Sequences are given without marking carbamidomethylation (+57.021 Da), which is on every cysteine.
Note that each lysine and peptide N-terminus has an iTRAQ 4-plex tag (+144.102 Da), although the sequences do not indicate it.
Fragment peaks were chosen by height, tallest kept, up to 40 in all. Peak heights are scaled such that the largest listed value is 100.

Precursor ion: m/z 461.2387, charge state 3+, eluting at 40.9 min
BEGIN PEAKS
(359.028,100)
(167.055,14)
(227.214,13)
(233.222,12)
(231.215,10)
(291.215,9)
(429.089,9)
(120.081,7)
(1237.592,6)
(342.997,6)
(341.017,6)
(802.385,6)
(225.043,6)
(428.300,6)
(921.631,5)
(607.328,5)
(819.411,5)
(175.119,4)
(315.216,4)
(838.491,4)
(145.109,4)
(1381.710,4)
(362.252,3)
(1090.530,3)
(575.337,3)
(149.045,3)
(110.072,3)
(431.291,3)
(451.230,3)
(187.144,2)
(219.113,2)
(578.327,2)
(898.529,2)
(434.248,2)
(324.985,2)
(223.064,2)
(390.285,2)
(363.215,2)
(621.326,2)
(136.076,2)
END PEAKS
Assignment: FAAEPDRFER (strong)
PTMs: only the fixed ones | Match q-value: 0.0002 | Taxon: Neisseria gonorrhoeae
Peak identities: [(175.119, "y1+ +R"), (451.230, "y3+ +FE"), (607.328, "y4+ +R"), (819.411, "y6+ +PD"), (1090.530, "y9+ +AAE"), (363.215, "b2+ +FA"), (434.248, "b3+ +A"), (802.385, "y6-NH3+"), (120.081, "Imm-F"), (145.109, "whole tag")]

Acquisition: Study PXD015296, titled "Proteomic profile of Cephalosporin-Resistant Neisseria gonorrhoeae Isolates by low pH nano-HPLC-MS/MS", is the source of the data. The sample was prepared from Neisseria gonorrhoeae. Proteins were proteolysed with trypsin. Recorded on Q Exactive.